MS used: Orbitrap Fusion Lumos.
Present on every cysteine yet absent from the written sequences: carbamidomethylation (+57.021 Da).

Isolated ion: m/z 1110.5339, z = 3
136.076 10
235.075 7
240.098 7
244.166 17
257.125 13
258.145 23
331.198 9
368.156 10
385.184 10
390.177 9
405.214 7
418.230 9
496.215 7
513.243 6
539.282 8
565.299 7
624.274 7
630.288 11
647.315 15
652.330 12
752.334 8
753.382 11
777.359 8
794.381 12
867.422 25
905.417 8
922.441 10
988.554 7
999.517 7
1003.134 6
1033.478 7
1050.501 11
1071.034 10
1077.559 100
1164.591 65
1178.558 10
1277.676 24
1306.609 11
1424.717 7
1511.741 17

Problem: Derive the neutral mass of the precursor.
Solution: 3328.580 Da [(m/z − 1.00728) × 3].

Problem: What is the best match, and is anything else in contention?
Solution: SAVFNQFQQQQQQQQSM[Oxidation]LSPINTSFSSPK - very high

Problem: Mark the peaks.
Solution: y10 1077.56, y11 1164.59, y8 867.42, y12 1277.68, b3 258.15, y14 1511.74, y2 244.17, b6 647.32, internal-QQ 257.13, b7 794.38, y6 652.33, y7 753.38, b6-NH3 630.29, b9 1050.50, b11 1306.61, internal-QQQ 385.18, b10 1178.56, b8 922.44, y4 418.23, y3 331.20, internal-FNQ 390.18, b7-NH3 777.36, y10++ 539.28, b8-NH3 905.42, b9-NH3 1033.48, y13 1424.72, y5 565.30, b4 405.21, internal-SM[Oxidation] 235.08, internal-QQQQ 513.24

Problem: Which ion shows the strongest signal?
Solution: mz=1077.559; ion=y10; description=the last 10 residues (PINTSFSSPK), charge 1+

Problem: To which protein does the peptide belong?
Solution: Zinc finger CCCH domain-containing protein 30 (At2g41900, P93755), residues 515 to 543.

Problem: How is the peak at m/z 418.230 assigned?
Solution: The signal at m/z 418.230 is annotated y4: the last 4 residues (SSPK), charge 1+.

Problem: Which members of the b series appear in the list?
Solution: b3, b4, b6, b7, b8, b9, b10 and b11.